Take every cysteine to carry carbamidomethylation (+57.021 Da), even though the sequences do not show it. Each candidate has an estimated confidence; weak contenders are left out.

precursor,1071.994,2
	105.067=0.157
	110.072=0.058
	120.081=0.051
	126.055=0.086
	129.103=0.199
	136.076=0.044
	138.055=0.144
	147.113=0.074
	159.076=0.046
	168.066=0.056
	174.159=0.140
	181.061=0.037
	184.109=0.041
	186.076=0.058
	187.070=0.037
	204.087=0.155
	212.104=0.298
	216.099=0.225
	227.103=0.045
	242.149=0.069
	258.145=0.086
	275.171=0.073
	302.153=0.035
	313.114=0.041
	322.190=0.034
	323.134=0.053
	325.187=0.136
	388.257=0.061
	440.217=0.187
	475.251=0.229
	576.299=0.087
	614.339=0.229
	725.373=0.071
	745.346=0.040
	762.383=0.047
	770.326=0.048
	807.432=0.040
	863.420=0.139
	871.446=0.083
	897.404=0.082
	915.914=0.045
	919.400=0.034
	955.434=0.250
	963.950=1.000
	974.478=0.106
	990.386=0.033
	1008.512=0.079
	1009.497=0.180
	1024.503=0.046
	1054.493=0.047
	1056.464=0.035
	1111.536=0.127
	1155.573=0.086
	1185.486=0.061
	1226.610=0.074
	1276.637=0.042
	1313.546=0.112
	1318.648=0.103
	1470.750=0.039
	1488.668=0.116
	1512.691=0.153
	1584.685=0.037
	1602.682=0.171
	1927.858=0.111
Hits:
- SQPNLDTCAFHEQPELQK selected as M+1 (50%)
- SQPN(+0.98)LDTCAFHEQPELQK (20%)
Deamidation and a 13C precursor both add about 1 Da.
Neutral mass: 2141.973 Da (M+1 peak)
Ion assignments (top candidate): 147.113 = y1, 275.171 = y2, 388.257 = y3, 614.339 = y5, 871.446 = y7, 1008.512 = y8, 1155.573 = y9, 1226.610 = y10, 963.950 = y16++, 216.099 = b2, 129.103 = y1-H2O, 258.145 = y2-NH3, 725.373 = y6-NH3, 1584.685 = y13-H2O, 955.434 = y16-NH3++, 325.187 = int(PNL), 110.072 = Imm-H, 120.081 = Imm-F

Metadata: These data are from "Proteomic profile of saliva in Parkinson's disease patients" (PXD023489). The sample derives from Homo sapiens. The sample: material: saliva. Digestion protease: trypsin. Analysis was carried out on Q Exactive.